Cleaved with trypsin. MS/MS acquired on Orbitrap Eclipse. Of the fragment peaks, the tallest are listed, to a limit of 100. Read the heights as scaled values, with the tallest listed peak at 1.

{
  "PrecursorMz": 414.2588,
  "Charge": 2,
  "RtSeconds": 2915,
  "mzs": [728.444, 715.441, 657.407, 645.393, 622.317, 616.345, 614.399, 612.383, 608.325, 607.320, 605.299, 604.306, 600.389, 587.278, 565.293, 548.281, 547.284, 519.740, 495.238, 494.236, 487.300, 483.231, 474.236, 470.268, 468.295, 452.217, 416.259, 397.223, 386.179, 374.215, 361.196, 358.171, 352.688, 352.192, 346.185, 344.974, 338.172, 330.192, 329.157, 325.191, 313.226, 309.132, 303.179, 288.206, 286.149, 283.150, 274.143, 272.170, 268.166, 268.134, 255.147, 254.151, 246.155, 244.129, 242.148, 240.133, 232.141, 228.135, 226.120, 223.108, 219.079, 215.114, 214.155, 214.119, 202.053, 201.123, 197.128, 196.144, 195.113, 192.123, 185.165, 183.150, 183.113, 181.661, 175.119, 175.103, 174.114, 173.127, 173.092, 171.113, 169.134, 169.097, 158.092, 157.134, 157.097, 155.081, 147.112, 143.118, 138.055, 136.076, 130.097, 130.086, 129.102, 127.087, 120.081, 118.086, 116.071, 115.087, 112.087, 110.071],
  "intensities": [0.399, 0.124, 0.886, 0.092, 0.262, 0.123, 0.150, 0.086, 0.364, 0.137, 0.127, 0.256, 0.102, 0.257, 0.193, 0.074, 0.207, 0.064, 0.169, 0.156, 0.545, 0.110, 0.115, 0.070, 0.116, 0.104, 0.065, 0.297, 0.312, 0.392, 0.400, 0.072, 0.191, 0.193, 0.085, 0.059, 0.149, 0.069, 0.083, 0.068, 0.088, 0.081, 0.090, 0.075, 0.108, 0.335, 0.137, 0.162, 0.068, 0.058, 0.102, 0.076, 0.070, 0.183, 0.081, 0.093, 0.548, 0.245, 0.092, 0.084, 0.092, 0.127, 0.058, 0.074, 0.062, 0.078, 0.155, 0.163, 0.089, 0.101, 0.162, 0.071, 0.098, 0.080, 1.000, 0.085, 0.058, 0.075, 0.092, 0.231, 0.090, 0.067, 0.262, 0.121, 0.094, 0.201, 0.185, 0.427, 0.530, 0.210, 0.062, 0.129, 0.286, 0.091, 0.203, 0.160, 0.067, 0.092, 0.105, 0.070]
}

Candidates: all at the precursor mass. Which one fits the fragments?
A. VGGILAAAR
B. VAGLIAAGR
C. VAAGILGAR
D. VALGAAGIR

It's B: VAGLIAAGR.

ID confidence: 0.99
Ion assignments: 175.119 = y1, 657.407 = y7, 232.141 = y2, 487.300 = y5, 143.118 = a2, 728.444 = y8, 374.215 = y4, 158.092 = y1-NH3, 228.135 = b3, 171.113 = b2, 215.114 = y2-NH3, 286.149 = y3-NH3, 112.087 = imm R-NH3, 600.389 = y6, 303.179 = y3, 242.148 = int. AGL, 470.268 = y5-NH3